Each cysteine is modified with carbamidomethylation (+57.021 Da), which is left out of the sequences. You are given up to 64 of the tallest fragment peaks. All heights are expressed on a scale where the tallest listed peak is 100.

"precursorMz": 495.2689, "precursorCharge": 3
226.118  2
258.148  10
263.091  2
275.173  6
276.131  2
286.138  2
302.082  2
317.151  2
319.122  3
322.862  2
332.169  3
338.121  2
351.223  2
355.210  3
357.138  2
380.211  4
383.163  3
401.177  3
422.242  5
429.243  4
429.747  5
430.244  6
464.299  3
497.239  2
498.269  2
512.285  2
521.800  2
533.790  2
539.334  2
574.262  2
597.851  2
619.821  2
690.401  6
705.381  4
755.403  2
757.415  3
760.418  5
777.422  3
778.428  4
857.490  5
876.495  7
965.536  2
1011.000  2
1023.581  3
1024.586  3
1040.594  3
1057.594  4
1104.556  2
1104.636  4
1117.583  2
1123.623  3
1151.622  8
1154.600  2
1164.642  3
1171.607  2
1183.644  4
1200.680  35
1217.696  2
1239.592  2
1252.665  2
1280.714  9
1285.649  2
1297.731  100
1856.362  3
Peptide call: GEPPRLPESVFQK
Conf.: leaning, 70%
Measured neutral mass: 1482.785 Da
Annotated peaks:
  258.15 y2-NH3
  275.17 y2
  422.24 y3
  464.30 internal PPRL
  705.38 y12-NH3^2
  1183.64 y10-NH3
  1200.68 y10
  1280.71 y11-NH3
  1297.73 y11

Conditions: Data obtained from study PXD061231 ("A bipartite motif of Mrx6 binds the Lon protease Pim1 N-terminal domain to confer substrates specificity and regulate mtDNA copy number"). In terms of species, the sample is from Saccharomyces cerevisiae. Sample details: material: mitochondria. Enzyme used for proteolysis: trypsin. Acquisition was done on impact II. Fragments with a clear isotope pattern were recalculated as singly charged ions.